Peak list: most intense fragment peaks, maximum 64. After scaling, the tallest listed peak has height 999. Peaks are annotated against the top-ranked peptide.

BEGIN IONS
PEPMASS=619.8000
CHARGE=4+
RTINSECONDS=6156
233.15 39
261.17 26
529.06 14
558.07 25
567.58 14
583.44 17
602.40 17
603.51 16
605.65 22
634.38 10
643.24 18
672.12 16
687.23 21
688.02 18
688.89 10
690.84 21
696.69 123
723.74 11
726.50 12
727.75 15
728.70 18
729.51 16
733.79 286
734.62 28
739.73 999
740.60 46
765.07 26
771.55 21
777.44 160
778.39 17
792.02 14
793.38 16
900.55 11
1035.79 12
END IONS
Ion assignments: 771.55: y6, 558.07: y9++ +TIE, 605.65: y15+++, 696.69: y17+++ +C(cam)L, 739.73: y18+++ +E, 261.17: b2 +FL, 777.44: b6, 233.15: a2, 733.79: y18-H2O+++ or y18-NH3+++, 778.39: b6 M+1
Best hit: FLEC(cam)LNDKNVETIEHSDWVK 0.99
Elemental formula: C109H166N28O36S; Calculated monoisotopic mass: 2475.1740 Da; Mass error: -1.3 ppm; Matched intensity: 81%; Cleavages seen: 6 of 19; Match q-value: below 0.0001; Protein: Acetolactate synthase (ilvB, A0A0H3K9N7); Location: 355-374; Species: Staphylococcus aureus; Neutral mass: 2475.171 Da; Order not fixed by the main ion series: F1-L2, C4-L5, D7-E11, T12-E14, H15-K20

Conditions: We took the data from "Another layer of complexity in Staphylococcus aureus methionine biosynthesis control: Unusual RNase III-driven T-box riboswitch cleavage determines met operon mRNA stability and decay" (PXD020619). The sample comes from Staphylococcus aureus subsp. aureus str. Newman. For digestion, trypsin was used. Fragmentation type: CID. Fragment masses are of low resolution, good to about 0.5 m/z.